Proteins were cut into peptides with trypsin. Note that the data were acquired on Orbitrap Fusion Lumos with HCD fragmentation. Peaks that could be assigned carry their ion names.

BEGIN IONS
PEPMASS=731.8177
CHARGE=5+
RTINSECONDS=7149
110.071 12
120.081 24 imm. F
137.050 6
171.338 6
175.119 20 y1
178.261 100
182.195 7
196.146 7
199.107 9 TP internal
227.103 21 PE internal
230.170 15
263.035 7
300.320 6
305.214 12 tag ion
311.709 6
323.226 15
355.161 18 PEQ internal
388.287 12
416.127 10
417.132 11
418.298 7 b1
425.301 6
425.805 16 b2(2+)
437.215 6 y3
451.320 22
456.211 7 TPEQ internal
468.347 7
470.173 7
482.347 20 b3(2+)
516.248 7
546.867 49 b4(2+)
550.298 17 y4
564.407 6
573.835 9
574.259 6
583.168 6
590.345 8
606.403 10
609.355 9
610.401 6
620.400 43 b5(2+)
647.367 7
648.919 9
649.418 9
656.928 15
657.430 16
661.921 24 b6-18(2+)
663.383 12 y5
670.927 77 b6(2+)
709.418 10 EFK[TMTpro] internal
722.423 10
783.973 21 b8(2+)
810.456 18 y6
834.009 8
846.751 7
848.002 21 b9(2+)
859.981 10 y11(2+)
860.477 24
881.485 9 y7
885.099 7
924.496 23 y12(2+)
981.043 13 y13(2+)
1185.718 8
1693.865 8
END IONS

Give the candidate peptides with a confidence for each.
1. [TMTpro]-IK[TMTpro]IEFTPEQIEEFK[TMTpro]EAFLLFDR [confident]

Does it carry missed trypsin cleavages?
2: after K2 and K14.

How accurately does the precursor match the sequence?
Compared with the calculated m/z (731.8179), the error amounts to -0.3 ppm.